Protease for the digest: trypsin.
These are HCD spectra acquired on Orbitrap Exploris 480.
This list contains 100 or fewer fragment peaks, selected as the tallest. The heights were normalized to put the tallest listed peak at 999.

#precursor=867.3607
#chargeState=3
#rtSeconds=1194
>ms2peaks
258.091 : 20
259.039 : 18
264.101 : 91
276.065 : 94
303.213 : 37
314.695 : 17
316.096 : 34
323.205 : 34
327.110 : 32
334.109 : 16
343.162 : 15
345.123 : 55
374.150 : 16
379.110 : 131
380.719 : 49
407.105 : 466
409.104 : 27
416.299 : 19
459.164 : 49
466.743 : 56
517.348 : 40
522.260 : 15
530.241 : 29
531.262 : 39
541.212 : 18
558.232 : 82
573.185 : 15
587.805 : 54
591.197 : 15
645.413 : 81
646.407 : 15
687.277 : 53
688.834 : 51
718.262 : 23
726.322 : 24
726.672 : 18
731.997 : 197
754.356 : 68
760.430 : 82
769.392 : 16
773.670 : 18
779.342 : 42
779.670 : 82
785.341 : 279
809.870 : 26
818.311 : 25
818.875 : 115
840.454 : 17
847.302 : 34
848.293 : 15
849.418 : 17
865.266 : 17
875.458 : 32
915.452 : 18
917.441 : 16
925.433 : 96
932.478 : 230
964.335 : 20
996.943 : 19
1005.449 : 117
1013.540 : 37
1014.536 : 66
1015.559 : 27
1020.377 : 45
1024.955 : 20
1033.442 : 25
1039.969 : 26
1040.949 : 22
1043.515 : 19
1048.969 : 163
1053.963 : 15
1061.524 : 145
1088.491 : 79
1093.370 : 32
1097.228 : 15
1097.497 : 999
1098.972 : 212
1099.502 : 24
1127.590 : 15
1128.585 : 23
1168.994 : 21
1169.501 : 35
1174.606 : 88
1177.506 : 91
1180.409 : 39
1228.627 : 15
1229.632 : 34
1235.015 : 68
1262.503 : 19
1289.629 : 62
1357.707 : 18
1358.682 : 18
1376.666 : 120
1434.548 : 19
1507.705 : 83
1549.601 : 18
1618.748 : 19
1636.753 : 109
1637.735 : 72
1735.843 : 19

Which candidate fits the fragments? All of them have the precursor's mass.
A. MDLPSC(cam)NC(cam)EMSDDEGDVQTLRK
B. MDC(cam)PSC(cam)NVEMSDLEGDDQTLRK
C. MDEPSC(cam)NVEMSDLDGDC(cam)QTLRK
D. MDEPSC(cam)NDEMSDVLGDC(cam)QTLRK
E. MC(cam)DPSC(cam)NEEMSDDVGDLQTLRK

Pick B, MDC(cam)PSC(cam)NVEMSDLEGDDQTLRK. The b and y ions that match come to 8 for A, 32 for B, 7 for C, 7 for D and 14 for E.

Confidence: 99%
Ion assignments: y2 +RK 303.213, y3 +L 416.299, y4 +T 517.348, y5 +Q 645.413, y5 2+ 323.205, y6 +D 760.430, y6 2+ 380.719, y7 +D 875.458, y8 +G 932.478, y8 2+ 466.743, y9 +E 1061.524, y9 2+ 531.262, y10 +L 1174.606, y10 2+ 587.805, y11 +D 1289.629, y12 +S 1376.666, y12 2+ 688.834, y13 +M 1507.705, y13 2+ 754.356, y14 +E 1636.753, y14 2+ 818.875, y16 2+ +NV 925.433, y17 2+ +C(cam) 1005.449, y18 2+ +S 1048.969, y19 2+ +P 1097.497, y19 3+ 731.997, y20 2+ +C(cam) 1177.506, y20 3+ 785.341, y21 2+ +D 1235.015, b3 +MDC(cam) 407.105, b5 +PS 591.197, b7 +C(cam)N 865.266, b8 +V 964.335, b9 +E 1093.370, y5-NH3 2+ 314.695, y8-NH3 915.452, y9-H2O 1043.515, y9-H2O 2+ 522.260, y14-H2O 1618.748, y14-H2O 2+ 809.870, y17-NH3 2+ 996.943, y18-H2O 2+ 1039.969, y19-H2O 2+ 1088.491, y20-NH3 2+ 1168.994, b5-H2O 573.185, a3 379.110, int(C(cam)P) 258.091, int(DC(cam)) 276.065, int(MSD-H2O) 316.096, int(C(cam)PS-H2O) 327.110, int(MSD) 334.109, int(NVE) 343.162, int(C(cam)PS) 345.123, int(C(cam)NV) 374.150, int(PSC(cam)N) 459.164, int(PSC(cam)NV) 558.232, int(PSC(cam)NVE) 687.277, y20-NH3 2+ isotope 1169.501